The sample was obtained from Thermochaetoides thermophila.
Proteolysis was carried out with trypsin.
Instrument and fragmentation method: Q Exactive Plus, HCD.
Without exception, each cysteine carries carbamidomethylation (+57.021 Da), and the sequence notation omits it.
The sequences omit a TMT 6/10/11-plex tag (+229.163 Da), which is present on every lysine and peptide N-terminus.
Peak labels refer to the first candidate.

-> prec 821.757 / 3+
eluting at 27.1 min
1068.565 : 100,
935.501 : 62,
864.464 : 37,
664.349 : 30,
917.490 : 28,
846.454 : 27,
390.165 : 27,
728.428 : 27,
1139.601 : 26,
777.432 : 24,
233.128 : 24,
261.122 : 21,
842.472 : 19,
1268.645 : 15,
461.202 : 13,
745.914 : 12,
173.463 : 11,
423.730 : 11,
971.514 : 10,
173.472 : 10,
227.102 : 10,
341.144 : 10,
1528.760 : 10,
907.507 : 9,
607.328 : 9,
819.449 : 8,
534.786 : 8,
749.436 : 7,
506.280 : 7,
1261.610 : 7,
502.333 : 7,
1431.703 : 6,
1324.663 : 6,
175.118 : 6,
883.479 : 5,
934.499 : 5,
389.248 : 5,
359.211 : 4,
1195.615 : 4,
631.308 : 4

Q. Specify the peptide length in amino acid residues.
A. 20 residues in total.

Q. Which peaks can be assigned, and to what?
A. 175.118 = y(1) | 227.102 = internal PE | 233.128 = internal PY-CO | 261.122 = internal PY | 341.144 = internal PEN | 359.211 = b(1) | 389.248 = y(3) | 390.165 = internal PYE | 461.202 = internal APYE | 502.333 = y(4) | 506.280 = b(2) | 534.786 = y(9)(2+) | 607.328 = b(3) | 664.349 = b(4) | 728.428 = y(6) | 749.436 = a(5) | 777.432 = b(5) | 842.472 = y(7) | 846.454 = b(6)-H2O | 864.464 = b(6) | 907.507 = a(7) | 917.490 = b(7)-H2O | 935.501 = b(7) | 971.514 = y(8) | 1068.565 = y(9) | 1139.601 = y(10) | 1195.615 = b(9) | 1268.645 = y(11) | 1324.663 = b(10) | 1431.703 = y(12) | 1528.760 = y(13)

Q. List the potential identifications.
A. EFTGISAPYEAPENPEITIR
Confidence: very high, 99%